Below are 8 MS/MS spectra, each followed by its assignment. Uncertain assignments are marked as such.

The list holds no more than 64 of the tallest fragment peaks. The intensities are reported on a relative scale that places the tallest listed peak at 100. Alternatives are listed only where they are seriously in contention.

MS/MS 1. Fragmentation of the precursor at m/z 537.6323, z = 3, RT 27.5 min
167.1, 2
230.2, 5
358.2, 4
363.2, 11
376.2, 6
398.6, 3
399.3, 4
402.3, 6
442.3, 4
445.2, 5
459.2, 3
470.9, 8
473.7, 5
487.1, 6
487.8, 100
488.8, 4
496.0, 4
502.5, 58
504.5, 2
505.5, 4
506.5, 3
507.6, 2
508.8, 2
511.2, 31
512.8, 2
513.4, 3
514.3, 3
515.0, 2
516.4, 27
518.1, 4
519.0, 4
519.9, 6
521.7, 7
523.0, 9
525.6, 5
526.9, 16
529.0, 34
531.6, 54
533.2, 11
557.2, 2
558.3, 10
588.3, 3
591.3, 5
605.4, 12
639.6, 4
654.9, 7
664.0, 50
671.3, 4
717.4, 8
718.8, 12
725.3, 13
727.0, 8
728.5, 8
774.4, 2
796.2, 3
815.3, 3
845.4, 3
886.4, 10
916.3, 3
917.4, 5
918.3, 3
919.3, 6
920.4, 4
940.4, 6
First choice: no confident match

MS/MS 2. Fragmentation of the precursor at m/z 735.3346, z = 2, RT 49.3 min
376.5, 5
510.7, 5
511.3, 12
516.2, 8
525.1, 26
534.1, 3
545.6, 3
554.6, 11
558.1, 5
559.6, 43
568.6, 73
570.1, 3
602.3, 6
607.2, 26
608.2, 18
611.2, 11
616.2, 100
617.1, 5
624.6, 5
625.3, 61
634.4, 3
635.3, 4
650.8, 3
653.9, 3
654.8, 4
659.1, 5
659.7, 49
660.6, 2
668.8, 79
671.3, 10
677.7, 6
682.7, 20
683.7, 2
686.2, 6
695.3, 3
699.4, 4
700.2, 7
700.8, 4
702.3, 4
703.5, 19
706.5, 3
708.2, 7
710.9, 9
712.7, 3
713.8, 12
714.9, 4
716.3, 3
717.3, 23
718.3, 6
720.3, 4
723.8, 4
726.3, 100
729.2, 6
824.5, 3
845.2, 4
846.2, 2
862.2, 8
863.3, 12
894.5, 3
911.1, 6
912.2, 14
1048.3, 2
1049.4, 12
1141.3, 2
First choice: [TMT6plex]-VYDC[Carbamidomethyl]GSHSLSD selected as M+1
Posterior probability: 0.95
Calculated mass: 1467.6503 Da; Bonds covered: 8 of 10
Labelled peaks:
376.5, 5 = ?
510.7, 5 = ?
511.3, 12 = ?
516.2, 8 = ?
525.1, 26 = b7 2+
534.1, 3 = ?
545.6, 3 = ?
554.6, 11 = ?
558.1, 5 = y5
559.6, 43 = ?
568.6, 73 = b8 2+
570.1, 3 = ?
602.3, 6 = ?
607.2, 26 = b3
608.2, 18 = ?
611.2, 11 = ?
616.2, 100 = ?
617.1, 5 = ?
624.6, 5 = ?
625.3, 61 = b9 2+
634.4, 3 = ?
635.3, 4 = ?
650.8, 3 = ?
653.9, 3 = ?
654.8, 4 = ?
659.1, 5 = ?
659.7, 49 = ?
660.6, 2 = ?
668.8, 79 = b10 2+
671.3, 10 = ?
677.7, 6 = ?
682.7, 20 = ?
683.7, 2 = ?
686.2, 6 = ?
695.3, 3 = ?
699.4, 4 = ?
700.2, 7 = ?
700.8, 4 = ?
702.3, 4 = y7
703.5, 19 = ?
706.5, 3 = ?
708.2, 7 = ?
710.9, 9 = ?
712.7, 3 = ?
713.8, 12 = ?
714.9, 4 = ?
716.3, 3 = ?
717.3, 23 = ?
718.3, 6 = ?
720.3, 4 = ?
723.8, 4 = ?
726.3, 100 = ?
729.2, 6 = ?
824.5, 3 = b5
845.2, 4 = ?
846.2, 2 = ?
862.2, 8 = y8
863.3, 12 = ?
894.5, 3 = ?
911.1, 6 = ?
912.2, 14 = ?
1048.3, 2 = ?
1049.4, 12 = ?
1141.3, 2 = ?

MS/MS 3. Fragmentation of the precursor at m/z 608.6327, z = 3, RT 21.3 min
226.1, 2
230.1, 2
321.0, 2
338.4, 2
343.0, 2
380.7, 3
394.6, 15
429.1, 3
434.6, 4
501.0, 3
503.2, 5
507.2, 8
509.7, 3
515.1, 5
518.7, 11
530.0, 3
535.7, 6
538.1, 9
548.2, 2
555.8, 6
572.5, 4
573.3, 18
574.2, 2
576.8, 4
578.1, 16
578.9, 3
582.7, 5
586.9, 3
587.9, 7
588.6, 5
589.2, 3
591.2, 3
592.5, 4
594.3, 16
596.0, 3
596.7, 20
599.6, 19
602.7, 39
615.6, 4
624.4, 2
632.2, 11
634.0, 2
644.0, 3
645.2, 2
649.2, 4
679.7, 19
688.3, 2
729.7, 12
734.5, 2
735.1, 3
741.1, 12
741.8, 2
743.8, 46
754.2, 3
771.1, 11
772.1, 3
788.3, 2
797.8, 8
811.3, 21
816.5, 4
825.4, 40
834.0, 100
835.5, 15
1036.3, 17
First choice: [TMT6plex]-LC[Carbamidomethyl]ERPQGC[Carbamidomethyl]QQYR
Posterior probability: 0.99
Calculated mass: 1822.8770 Da; Bonds covered: 10 of 11
Labelled peaks:
226.1, 2 = ?
230.1, 2 = ?
321.0, 2 = ?
338.4, 2 = ?
343.0, 2 = ?
380.7, 3 = ?
394.6, 15 = b4 2+
429.1, 3 = ?
434.6, 4 = ?
501.0, 3 = ?
503.2, 5 = b2
507.2, 8 = b6 2+
509.7, 3 = ?
515.1, 5 = ?
518.7, 11 = y8 2+
530.0, 3 = ?
535.7, 6 = b7 2+
538.1, 9 = ?
548.2, 2 = ?
555.8, 6 = ?
572.5, 4 = ?
573.3, 18 = ?
574.2, 2 = ?
576.8, 4 = ?
578.1, 16 = ?
578.9, 3 = ?
582.7, 5 = ?
586.9, 3 = ?
587.9, 7 = ?
588.6, 5 = ?
589.2, 3 = ?
591.2, 3 = ?
592.5, 4 = ?
594.3, 16 = y4
596.0, 3 = ?
596.7, 20 = y9 2+
599.6, 19 = ?
602.7, 39 = p-H2O 3+
615.6, 4 = ?
624.4, 2 = ?
632.2, 11 = b3
634.0, 2 = ?
644.0, 3 = ?
645.2, 2 = ?
649.2, 4 = ?
679.7, 19 = b9 2+
688.3, 2 = ?
729.7, 12 = ?
734.5, 2 = ?
735.1, 3 = ?
741.1, 12 = y11 2+
741.8, 2 = ?
743.8, 46 = b10 2+
754.2, 3 = y5
771.1, 11 = ?
772.1, 3 = ?
788.3, 2 = b4
797.8, 8 = ?
811.3, 21 = y6
816.5, 4 = ?
825.4, 40 = b11 2+
834.0, 100 = ?
835.5, 15 = ?
1036.3, 17 = y8

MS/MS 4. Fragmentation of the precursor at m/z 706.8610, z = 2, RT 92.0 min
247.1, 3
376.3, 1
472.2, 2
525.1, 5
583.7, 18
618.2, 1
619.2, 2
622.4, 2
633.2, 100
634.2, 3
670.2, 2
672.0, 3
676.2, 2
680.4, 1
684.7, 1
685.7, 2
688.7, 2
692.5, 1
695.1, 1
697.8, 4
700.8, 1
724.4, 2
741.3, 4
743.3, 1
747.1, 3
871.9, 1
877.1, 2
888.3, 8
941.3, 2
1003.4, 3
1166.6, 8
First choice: [TMT6plex]-ELPTAFDYVE
Posterior probability: 0.99
Calculated mass: 1411.7074 Da; Bonds covered: 4 of 9
Labelled peaks:
247.1, 3 = y2
376.3, 1 = ?
472.2, 2 = ?
525.1, 5 = y4
583.7, 18 = ?
618.2, 1 = ?
619.2, 2 = ?
622.4, 2 = ?
633.2, 100 = ?
634.2, 3 = ?
670.2, 2 = ?
672.0, 3 = y5
676.2, 2 = ?
680.4, 1 = ?
684.7, 1 = ?
685.7, 2 = ?
688.7, 2 = ?
692.5, 1 = ?
695.1, 1 = ?
697.8, 4 = p-H2O 2+
700.8, 1 = ?
724.4, 2 = ?
741.3, 4 = b5
743.3, 1 = ?
747.1, 3 = ?
871.9, 1 = ?
877.1, 2 = ?
888.3, 8 = b6
941.3, 2 = ?
1003.4, 3 = b7
1166.6, 8 = b8

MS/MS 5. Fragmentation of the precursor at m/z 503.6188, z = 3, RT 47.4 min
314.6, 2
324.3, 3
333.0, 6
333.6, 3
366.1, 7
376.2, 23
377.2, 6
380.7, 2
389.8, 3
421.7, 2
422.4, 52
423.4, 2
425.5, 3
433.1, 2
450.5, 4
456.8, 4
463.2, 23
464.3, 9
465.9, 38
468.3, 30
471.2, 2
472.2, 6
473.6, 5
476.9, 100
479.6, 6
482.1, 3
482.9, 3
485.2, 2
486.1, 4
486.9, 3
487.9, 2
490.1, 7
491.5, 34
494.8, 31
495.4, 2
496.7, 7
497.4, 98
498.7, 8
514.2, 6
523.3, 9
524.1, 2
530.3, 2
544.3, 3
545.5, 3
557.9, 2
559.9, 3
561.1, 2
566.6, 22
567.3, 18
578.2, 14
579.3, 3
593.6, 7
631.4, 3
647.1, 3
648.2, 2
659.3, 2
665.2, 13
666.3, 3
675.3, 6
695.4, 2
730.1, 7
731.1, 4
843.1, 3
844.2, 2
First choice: [TMT6plex]-TQAEALSDSK[TMT6plex] selected as M+1
Posterior probability: 0.99
Calculated mass: 1506.8295 Da; Bonds covered: 6 of 9
Labelled peaks:
314.6, 2 = ?
324.3, 3 = ?
333.0, 6 = ?
333.6, 3 = ?
366.1, 7 = ?
376.2, 23 = y1
377.2, 6 = y1 13C
380.7, 2 = ?
389.8, 3 = ?
421.7, 2 = ?
422.4, 52 = b6 2+
423.4, 2 = ?
425.5, 3 = ?
433.1, 2 = ?
450.5, 4 = ?
456.8, 4 = ?
463.2, 23 = y2
464.3, 9 = y2 13C
465.9, 38 = b7 2+
468.3, 30 = ?
471.2, 2 = ?
472.2, 6 = ?
473.6, 5 = ?
476.9, 100 = ?
479.6, 6 = ?
482.1, 3 = ?
482.9, 3 = ?
485.2, 2 = ?
486.1, 4 = ?
486.9, 3 = ?
487.9, 2 = ?
490.1, 7 = ?
491.5, 34 = ?
494.8, 31 = ?
495.4, 2 = ?
496.7, 7 = ?
497.4, 98 = p-H2O 3+
498.7, 8 = ?
514.2, 6 = ?
523.3, 9 = b8 2+
524.1, 2 = ?
530.3, 2 = ?
544.3, 3 = ?
545.5, 3 = ?
557.9, 2 = ?
559.9, 3 = ?
561.1, 2 = ?
566.6, 22 = b9 2+
567.3, 18 = ?
578.2, 14 = y3
579.3, 3 = y3 13C
593.6, 7 = ?
631.4, 3 = ?
647.1, 3 = ?
648.2, 2 = ?
659.3, 2 = b4
665.2, 13 = y4
666.3, 3 = y4 13C
675.3, 6 = ?
695.4, 2 = ?
730.1, 7 = b5
731.1, 4 = b5 13C
843.1, 3 = ?
844.2, 2 = ?

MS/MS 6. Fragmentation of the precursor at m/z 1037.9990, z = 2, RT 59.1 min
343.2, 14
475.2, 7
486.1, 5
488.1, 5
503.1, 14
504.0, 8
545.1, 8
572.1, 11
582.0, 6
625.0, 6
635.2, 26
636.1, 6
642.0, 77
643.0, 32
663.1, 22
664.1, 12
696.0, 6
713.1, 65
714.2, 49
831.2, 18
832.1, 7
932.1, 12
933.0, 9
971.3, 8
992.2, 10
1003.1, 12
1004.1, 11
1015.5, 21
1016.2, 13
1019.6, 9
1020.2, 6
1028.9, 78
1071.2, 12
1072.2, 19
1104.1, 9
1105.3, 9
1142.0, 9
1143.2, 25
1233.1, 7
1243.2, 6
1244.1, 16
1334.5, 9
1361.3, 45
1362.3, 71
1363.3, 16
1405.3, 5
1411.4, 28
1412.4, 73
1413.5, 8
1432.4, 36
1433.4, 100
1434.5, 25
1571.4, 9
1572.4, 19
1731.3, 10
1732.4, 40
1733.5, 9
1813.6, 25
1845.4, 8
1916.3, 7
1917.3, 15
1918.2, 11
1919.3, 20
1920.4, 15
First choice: [TMT6plex]-LC[Carbamidomethyl]C[Carbamidomethyl]PATATQ[Deamidated]EAPGPESR
Posterior probability: 0.60
Other candidates: [TMT6plex]-LC[Carbamidomethyl]C[Carbamidomethyl]PATATQEAPGPESR selected as M+1, 0.30
Labelled peaks, taking the likeliest candidate:
343.2, 14 = ?
475.2, 7 = a2
486.1, 5 = y9 2+
488.1, 5 = y4
503.1, 14 = b2
504.0, 8 = ?
545.1, 8 = y5
572.1, 11 = y11 2+
582.0, 6 = ?
625.0, 6 = y6-NH3
635.2, 26 = a3
636.1, 6 = ?
642.0, 77 = y6
643.0, 32 = y6 13C
663.1, 22 = b3
664.1, 12 = b3 13C
696.0, 6 = y7-NH3
713.1, 65 = y7
714.2, 49 = ?
831.2, 18 = b5
832.1, 7 = b5 13C
932.1, 12 = b6
933.0, 9 = ?
971.3, 8 = y9
992.2, 10 = ?
1003.1, 12 = ?
1004.1, 11 = ?
1015.5, 21 = ?
1016.2, 13 = ?
1019.6, 9 = ?
1020.2, 6 = ?
1028.9, 78 = p-H2O 2+
1071.2, 12 = ?
1072.2, 19 = y10
1104.1, 9 = ?
1105.3, 9 = ?
1142.0, 9 = ?
1143.2, 25 = y11
1233.1, 7 = b9
1243.2, 6 = ?
1244.1, 16 = ?
1334.5, 9 = ?
1361.3, 45 = ?
1362.3, 71 = b10
1363.3, 16 = b10 13C
1405.3, 5 = a11
1411.4, 28 = ?
1412.4, 73 = y14
1413.5, 8 = y14 13C
1432.4, 36 = ?
1433.4, 100 = b11
1434.5, 25 = b11 13C
1571.4, 9 = ?
1572.4, 19 = y15
1731.3, 10 = ?
1732.4, 40 = y16
1733.5, 9 = y16 13C
1813.6, 25 = b15
1845.4, 8 = ?
1916.3, 7 = ?
1917.3, 15 = ?
1918.2, 11 = ?
1919.3, 20 = ?
1920.4, 15 = ?

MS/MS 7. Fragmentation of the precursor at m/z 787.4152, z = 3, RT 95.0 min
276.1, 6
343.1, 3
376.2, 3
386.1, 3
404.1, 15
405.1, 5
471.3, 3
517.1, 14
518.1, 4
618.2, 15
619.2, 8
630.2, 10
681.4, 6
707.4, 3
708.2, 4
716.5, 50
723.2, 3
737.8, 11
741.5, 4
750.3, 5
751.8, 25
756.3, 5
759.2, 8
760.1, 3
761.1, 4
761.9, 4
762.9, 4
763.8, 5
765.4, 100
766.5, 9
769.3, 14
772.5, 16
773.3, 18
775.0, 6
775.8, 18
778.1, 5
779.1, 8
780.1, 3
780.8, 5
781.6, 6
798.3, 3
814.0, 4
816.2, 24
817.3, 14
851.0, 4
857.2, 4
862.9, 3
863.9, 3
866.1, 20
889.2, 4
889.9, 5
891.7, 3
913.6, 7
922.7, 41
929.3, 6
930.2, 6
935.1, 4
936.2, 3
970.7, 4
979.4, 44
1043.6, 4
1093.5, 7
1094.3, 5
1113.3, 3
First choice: [TMT6plex]-IGAFPTEQDNEIGELLQTR
Posterior probability: 0.99
Calculated mass: 2359.2222 Da; Bonds covered: 12 of 18
Labelled peaks:
276.1, 6 = y2
343.1, 3 = b1
376.2, 3 = ?
386.1, 3 = y3-H2O
404.1, 15 = y3
405.1, 5 = y3 13C
471.3, 3 = b3
517.1, 14 = y4
518.1, 4 = y4 13C
618.2, 15 = b4
619.2, 8 = b4 13C
630.2, 10 = y5
681.4, 6 = ?
707.4, 3 = ?
708.2, 4 = y12 2+
716.5, 50 = b11 2+
723.2, 3 = ?
737.8, 11 = ?
741.5, 4 = ?
750.3, 5 = ?
751.8, 25 = ?
756.3, 5 = ?
759.2, 8 = y6
760.1, 3 = y6 13C
761.1, 4 = ?
761.9, 4 = ?
762.9, 4 = ?
763.8, 5 = ?
765.4, 100 = ?
766.5, 9 = ?
769.3, 14 = ?
772.5, 16 = y13 2+ or b12 2+
773.3, 18 = ?
775.0, 6 = ?
775.8, 18 = ?
778.1, 5 = ?
779.1, 8 = ?
780.1, 3 = ?
780.8, 5 = ?
781.6, 6 = ?
798.3, 3 = ?
814.0, 4 = ?
816.2, 24 = y7
817.3, 14 = y7 13C
851.0, 4 = ?
857.2, 4 = ?
862.9, 3 = ?
863.9, 3 = ?
866.1, 20 = b14 2+
889.2, 4 = ?
889.9, 5 = ?
891.7, 3 = ?
913.6, 7 = ?
922.7, 41 = b15 2+
929.3, 6 = y8
930.2, 6 = ?
935.1, 4 = ?
936.2, 3 = ?
970.7, 4 = ?
979.4, 44 = b16 2+
1043.6, 4 = ?
1093.5, 7 = b18 2+
1094.3, 5 = ?
1113.3, 3 = ?

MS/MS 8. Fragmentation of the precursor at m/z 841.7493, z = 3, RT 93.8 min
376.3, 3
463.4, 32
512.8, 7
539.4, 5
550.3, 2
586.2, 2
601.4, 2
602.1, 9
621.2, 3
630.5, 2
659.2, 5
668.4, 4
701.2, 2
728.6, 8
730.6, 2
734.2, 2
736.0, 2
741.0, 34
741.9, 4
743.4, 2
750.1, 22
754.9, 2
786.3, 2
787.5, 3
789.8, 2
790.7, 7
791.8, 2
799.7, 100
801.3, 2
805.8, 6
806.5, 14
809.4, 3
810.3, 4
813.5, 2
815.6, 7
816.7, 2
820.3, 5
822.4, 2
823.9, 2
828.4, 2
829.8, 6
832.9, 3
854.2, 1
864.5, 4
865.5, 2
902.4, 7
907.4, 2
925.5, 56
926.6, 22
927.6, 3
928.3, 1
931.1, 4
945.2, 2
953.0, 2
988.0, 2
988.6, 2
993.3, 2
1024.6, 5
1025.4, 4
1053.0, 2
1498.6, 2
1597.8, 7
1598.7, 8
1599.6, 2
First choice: [TMT6plex]-EGGIDYPTGDTYVPSSDYK[TMT6plex] selected as M+1
Posterior probability: 0.99
Calculated mass: 2521.2266 Da; Bonds covered: 7 of 18
Labelled peaks:
376.3, 3 = y1
463.4, 32 = y6 2+
512.8, 7 = y7 2+
539.4, 5 = y2
550.3, 2 = ?
586.2, 2 = ?
601.4, 2 = ?
602.1, 9 = ?
621.2, 3 = ?
630.5, 2 = ?
659.2, 5 = ?
668.4, 4 = b11 2+
701.2, 2 = ?
728.6, 8 = ?
730.6, 2 = ?
734.2, 2 = ?
736.0, 2 = ?
741.0, 34 = b12-H2O 2+
741.9, 4 = ?
743.4, 2 = ?
750.1, 22 = b12 2+
754.9, 2 = ?
786.3, 2 = ?
787.5, 3 = ?
789.8, 2 = ?
790.7, 7 = ?
791.8, 2 = ?
799.7, 100 = b13 2+
801.3, 2 = ?
805.8, 6 = ?
806.5, 14 = ?
809.4, 3 = ?
810.3, 4 = ?
813.5, 2 = ?
815.6, 7 = ?
816.7, 2 = ?
820.3, 5 = ?
822.4, 2 = ?
823.9, 2 = ?
828.4, 2 = y5
829.8, 6 = ?
832.9, 3 = ?
854.2, 1 = ?
864.5, 4 = b6
865.5, 2 = b6 13C
902.4, 7 = y14-H2O 2+
907.4, 2 = ?
925.5, 56 = y6
926.6, 22 = y6 13C
927.6, 3 = ?
928.3, 1 = ?
931.1, 4 = ?
945.2, 2 = ?
953.0, 2 = ?
988.0, 2 = ?
988.6, 2 = ?
993.3, 2 = ?
1024.6, 5 = y7
1025.4, 4 = y7 13C
1053.0, 2 = ?
1498.6, 2 = ?
1597.8, 7 = b13
1598.7, 8 = b13 13C
1599.6, 2 = ?

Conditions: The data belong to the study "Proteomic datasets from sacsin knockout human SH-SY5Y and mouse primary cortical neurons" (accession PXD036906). Species: Mus musculus. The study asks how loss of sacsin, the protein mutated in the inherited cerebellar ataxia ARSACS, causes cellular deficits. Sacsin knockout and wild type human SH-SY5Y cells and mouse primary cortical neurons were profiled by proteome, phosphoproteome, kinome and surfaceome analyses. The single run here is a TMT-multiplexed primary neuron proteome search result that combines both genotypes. The protein sample was treated with trypsin for digestion. Spectra were acquired by CID fragmentation. Fragment masses are of low resolution, good to about 0.5 m/z.